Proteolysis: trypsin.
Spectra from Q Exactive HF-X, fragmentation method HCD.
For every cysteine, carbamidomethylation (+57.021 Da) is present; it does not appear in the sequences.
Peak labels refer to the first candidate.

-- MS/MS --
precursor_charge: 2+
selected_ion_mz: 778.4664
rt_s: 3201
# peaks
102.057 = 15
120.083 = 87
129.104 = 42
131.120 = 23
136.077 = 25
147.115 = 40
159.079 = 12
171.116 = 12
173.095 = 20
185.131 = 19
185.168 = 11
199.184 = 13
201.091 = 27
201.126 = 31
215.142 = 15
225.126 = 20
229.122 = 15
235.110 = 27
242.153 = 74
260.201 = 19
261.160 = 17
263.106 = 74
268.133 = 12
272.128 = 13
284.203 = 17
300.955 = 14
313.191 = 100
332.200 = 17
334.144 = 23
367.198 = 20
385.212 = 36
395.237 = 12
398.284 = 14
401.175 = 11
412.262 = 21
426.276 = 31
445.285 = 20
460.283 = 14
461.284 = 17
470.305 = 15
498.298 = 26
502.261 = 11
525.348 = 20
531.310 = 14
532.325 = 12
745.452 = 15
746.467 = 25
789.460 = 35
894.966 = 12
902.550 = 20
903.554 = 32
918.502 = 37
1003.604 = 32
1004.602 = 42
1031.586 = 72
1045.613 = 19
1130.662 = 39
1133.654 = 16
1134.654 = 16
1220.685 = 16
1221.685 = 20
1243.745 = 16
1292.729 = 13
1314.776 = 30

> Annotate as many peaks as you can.
m/z 102.06: imm(E)
m/z 129.10: y1-H2O
m/z 147.12: y1
m/z 225.13: b2-NH3
m/z 242.15: b2
m/z 261.16: y2
m/z 284.20: internal ALV
m/z 313.19: b3
m/z 332.20: y3
m/z 395.24: y8^2
m/z 398.28: a4
m/z 412.26: internal QALV
m/z 426.28: b4
m/z 445.29: y4
m/z 525.35: b5
m/z 789.46: y8
m/z 918.50: y9
m/z 1031.59: y10
m/z 1130.66: y11
m/z 1243.75: y12
m/z 1314.78: y13

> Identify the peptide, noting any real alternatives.
LQALVIEGSTVLANK
Assignment confidence: 99%

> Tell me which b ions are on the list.
b2, b3, b4 and b5.

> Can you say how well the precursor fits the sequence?
The mass error is +12.9 ppm, as the calculated m/z is 778.4563.

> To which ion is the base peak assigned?
You are looking at b3 at m/z 313.191, which corresponds to the first 3 residues (LQA), charge 1+.